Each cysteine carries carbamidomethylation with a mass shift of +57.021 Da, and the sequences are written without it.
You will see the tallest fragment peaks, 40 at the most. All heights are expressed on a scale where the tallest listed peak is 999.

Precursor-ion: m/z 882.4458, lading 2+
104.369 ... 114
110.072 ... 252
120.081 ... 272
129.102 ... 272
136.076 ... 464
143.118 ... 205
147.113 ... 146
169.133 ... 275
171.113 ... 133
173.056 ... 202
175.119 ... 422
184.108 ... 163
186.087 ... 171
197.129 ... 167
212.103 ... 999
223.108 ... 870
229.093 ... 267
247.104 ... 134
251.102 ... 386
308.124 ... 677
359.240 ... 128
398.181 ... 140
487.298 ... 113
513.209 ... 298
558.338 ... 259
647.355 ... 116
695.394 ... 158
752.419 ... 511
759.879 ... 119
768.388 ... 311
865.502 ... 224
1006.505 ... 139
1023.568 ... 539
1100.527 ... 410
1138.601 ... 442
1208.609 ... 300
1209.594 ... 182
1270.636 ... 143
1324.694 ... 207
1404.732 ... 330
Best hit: [+27.9949]-TVPNWDGTLGHAQAIR
Confidence in the match: 90%
Alternative assignments: none
Monoisotopic mass: 1762.8751 Da
Mass error: +1.1 ppm
Explained intensity: 35%
Bond coverage: 11 of 15
Protein match: Glutathione hydrolase proenzyme (ggt_1, A0ABR4RG73)
Protein's organism: Bordetella bronchiseptica
Neutral mass: 1762.877 Da
Identified fragments:
mz,ion
175.119,y1 +R
359.240,y3 +AI
487.298,y4 +Q
558.338,y5 +A
695.394,y6 +H
752.419,y7 +G
865.502,y8 +L
1023.568,y10 +GT
1138.601,y11 +D
1324.694,y12 +W
768.388,y14++ +PN
759.879,y14-NH3++
398.181,internal PNW
513.209,internal PNWD
110.072,H immonium

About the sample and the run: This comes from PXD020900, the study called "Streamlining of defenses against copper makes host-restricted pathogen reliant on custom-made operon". organism=Bordetella bronchiseptica. French press lysis; ultracentrifugation into soluble and insoluble fractions; short SDS-PAGE stacking, one gel slice per sample, in-gel trypsin digestion; nanoLC C18 500 mm, 170 min gradient; Q Exactive HCD top-15 DDA. Conditions of this sample: material: cells; medium: Stainer-Scholte medium. Cleaved with trypsin. Instrument | Q Exactive.